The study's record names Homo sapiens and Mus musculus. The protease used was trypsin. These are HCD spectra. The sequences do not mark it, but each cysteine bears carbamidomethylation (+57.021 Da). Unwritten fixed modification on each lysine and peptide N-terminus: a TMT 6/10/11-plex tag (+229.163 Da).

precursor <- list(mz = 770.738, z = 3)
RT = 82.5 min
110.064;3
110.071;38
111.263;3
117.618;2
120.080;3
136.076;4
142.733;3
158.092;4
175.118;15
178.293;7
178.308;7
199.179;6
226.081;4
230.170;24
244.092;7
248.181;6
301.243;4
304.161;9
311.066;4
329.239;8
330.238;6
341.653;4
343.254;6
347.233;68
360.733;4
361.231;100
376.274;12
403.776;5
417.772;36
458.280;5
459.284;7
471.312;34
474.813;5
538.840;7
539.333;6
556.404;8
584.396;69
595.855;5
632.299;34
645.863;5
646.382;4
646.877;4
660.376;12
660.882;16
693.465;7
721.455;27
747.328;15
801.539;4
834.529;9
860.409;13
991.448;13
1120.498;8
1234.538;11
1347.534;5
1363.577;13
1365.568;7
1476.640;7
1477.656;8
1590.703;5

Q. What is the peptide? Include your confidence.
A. IQLHLIENEMLDAQEER [99%]

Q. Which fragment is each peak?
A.
361.231	b4(2+)
584.396	b3
110.071	imm(H)
417.772	b5(2+)
632.299	y5
471.312	b2
721.455	b4
230.170	intact tag
660.882	b9(2+)+i
747.328	y6
175.118	y1
991.448	y8
860.409	y7
1363.577	y11
660.376	b9(2+)
1234.538	y10
304.161	y2
1120.498	y9
556.404	a3
538.840	b7(2+)
244.092	EN internal
343.254	b1
595.855	b8(2+)
158.092	y1-NH3
226.081	EN-H2O internal

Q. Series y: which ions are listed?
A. y1, y2, y5, y6, y7, y8, y9, y10 and y11.

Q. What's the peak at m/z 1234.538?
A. You are looking at y10 at m/z 1234.538, which corresponds to the last 10 residues (NEMLDAQEER), charge 1+.

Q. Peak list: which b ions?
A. b1, b2, b3, b4, b5, b7, b8 and b9.